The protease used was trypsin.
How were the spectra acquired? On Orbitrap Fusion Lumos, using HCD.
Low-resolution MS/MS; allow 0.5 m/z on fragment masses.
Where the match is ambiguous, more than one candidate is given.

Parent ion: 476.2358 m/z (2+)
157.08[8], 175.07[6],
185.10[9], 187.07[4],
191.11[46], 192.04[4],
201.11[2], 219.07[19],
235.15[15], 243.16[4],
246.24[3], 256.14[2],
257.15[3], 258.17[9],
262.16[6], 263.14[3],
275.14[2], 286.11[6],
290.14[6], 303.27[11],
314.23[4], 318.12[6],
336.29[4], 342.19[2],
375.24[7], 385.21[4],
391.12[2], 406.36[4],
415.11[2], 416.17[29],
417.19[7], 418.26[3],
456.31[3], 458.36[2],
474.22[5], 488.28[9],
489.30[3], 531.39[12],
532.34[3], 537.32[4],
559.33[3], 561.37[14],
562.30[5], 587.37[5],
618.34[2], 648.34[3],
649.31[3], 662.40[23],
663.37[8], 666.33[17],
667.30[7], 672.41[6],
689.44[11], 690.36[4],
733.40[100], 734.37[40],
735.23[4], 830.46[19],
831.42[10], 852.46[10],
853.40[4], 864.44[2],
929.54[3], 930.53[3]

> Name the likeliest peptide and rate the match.
- SMAMDIGVK (0.99)

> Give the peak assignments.
246.24 [y2], 303.27 [y3], 416.17 [y4], 531.39 [y5], 662.40 [y6], 733.40 [y7], 864.44 [y8], 219.07 [b2], 290.14 [b3], 649.31 [b6], 201.11 [b2-H2O], 191.11 [a2], 262.16 [a3], 417.19 [y4 iso1], 532.34 [y5 iso1], 663.37 [y6 iso1], 734.37 [y7 iso1]

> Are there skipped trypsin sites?
None present.

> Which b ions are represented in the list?
b2, b3 and b6.

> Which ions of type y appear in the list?
y2, y3, y4, y5, y6, y7 and y8.

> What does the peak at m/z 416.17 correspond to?
Peak at m/z 416.17, assigned y4: the last 4 residues (IGVK), charge 1+.